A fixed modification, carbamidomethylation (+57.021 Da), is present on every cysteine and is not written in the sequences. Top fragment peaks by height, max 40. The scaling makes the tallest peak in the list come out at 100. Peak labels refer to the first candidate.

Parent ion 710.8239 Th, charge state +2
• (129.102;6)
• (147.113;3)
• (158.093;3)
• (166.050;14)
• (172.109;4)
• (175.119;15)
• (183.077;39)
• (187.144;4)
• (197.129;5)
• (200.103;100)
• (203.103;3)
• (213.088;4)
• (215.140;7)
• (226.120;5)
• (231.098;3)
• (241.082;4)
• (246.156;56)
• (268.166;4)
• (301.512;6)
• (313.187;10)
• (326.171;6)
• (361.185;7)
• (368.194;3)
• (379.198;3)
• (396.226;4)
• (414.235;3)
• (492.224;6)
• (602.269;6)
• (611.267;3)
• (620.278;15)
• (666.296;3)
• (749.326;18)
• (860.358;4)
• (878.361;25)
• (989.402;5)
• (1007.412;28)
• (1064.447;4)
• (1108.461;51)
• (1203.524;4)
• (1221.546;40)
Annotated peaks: y1-17 at 158.093; a2 at 172.109; y1 at 175.119; b2-17 at 183.077; int(LT-28) at 187.144; int(LT-18) at 197.129; b2 at 200.103; int(TE-28) at 203.103; int(TE-18) at 213.088; int(LT) at 215.140; int(TE) at 231.098; y2 at 246.156; b3 at 313.187; y3 at 361.185; b4-18 at 396.226; b4 at 414.235; y4 at 492.224; y5-18 at 602.269; y5 at 620.278; y11-18^2 at 666.296; y6 at 749.326; y7-18 at 860.358; y7 at 878.361; y8-18 at 989.402; y8 at 1007.412; y9 at 1108.461; y10-18 at 1203.524; y10 at 1221.546
Peptide: AQLTEEEQMDAR
Confidence in the match: 0.99
PTMs: none
Formula: C56H93N17O24S
Calculated monoisotopic mass: 1419.6300 Da
Mass error: +2.3 ppm
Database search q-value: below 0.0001
Precursor neutral mass: 1419.633 Da
Residues whose order the peaks leave open: A1-Q2

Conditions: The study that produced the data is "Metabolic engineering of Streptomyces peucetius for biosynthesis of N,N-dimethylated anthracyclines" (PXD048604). Organism: Streptomyces peucetius subsp. caesius. Proteins were digested with trypsin. Tandem mass spectra were obtained on Q Exactive HF by means of HCD fragmentation.